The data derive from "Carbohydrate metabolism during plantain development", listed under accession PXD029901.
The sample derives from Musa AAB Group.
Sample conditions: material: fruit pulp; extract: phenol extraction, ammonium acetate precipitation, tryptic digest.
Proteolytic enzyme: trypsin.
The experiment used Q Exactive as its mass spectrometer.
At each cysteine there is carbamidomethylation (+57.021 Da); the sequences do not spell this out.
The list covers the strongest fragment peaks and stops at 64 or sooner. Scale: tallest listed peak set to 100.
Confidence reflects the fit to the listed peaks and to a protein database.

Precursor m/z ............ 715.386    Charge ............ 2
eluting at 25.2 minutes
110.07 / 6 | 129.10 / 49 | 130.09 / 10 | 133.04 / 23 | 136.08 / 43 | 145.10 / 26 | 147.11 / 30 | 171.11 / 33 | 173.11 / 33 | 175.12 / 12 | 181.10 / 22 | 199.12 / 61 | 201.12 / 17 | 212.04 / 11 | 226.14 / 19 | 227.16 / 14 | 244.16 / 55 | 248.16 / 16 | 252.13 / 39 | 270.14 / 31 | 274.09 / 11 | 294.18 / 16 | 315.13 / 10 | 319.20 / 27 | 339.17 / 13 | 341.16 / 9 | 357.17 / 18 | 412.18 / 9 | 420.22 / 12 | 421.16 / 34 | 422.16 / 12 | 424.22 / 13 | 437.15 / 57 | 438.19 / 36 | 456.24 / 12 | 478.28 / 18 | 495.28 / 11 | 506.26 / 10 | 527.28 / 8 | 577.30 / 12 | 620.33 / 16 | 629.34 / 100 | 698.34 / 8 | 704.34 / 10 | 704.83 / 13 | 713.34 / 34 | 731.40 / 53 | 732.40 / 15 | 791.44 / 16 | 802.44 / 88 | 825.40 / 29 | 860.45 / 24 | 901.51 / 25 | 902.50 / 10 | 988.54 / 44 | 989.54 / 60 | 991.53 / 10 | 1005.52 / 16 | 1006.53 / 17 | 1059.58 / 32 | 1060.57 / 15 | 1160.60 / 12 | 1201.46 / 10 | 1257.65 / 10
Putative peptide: TAPTASVAGNAAVATK
Confidence in the match: very high
PTMs: none
Chemical formula: C60H104N18O22
Intensity explained: 41%
Bonds covered: 10 of 15
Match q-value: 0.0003
Source protein: (wild Malaysian banana) hypothetical protein (GSMUA_246620.1, A0A804KPG5)
Peak identities: 129.10 = y1-H2O | 130.09 = y1-NH3 | 145.10 = a2 | 147.11 = y1 | 248.16 = y2 | 252.13 = b3-H2O | 270.14 = b3 | 319.20 = y3 | 357.17 = int(PTAS) | 424.22 = b5-H2O | 456.24 = int(PTASV) | 527.28 = int(PTASVA) | 620.33 = y14-H2O++ | 629.34 = y14++ | 731.40 = y8 | 802.44 = y9 | 901.51 = y10 | 988.54 = y11 | 1059.58 = y12